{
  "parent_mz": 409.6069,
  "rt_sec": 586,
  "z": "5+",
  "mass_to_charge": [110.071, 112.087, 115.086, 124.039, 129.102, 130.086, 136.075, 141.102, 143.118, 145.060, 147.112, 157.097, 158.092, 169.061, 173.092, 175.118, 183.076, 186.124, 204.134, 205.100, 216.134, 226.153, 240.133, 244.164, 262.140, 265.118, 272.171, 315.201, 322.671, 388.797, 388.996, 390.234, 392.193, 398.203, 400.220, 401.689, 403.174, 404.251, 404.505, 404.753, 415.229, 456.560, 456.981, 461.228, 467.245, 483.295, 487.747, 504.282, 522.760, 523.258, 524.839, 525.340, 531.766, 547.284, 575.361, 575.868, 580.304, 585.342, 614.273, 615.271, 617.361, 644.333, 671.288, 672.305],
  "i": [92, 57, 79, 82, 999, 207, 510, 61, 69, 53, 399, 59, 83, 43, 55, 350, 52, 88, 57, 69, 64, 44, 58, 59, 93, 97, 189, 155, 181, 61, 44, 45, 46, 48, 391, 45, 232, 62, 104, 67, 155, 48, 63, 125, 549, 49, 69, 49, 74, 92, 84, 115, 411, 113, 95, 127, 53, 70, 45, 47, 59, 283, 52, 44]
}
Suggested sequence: NAQKSNQNGKDSKPSSTPR
Confidence: probable
Modifications: none
Mass error: -5.5 ppm
Bond coverage: 6 of 18
From protein: Nucleophosmin (NPM1, P06748)
Protein positions: 203-221
Neutral mass: 2042.998 Da
Residues whose order the peaks leave open: N1-N8, G9-K10, D11-K13, S15-T17
Peaks accounted for:
* 175.118 = y1+
* 272.171 = y2+
* 547.284 = y5+
* 644.333 = y6+
* 322.671 = y6++
* 487.747 = y9++
* 580.304 = y11++
* 169.061 = b2-NH3+
* 158.092 = a2+
* 112.087 = immonium R-NH3

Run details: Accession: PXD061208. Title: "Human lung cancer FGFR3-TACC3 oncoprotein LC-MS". In terms of species, the sample is from Homo sapiens. Experimental condition: strain: A549; material: cell lysate immunoprecipitate; genotype: FGFR3 overexpression; extract: anti-FLAG immunoprecipitation. Cleaved with trypsin. The spectra come from Orbitrap Exploris 480, and fragmentation was by HCD.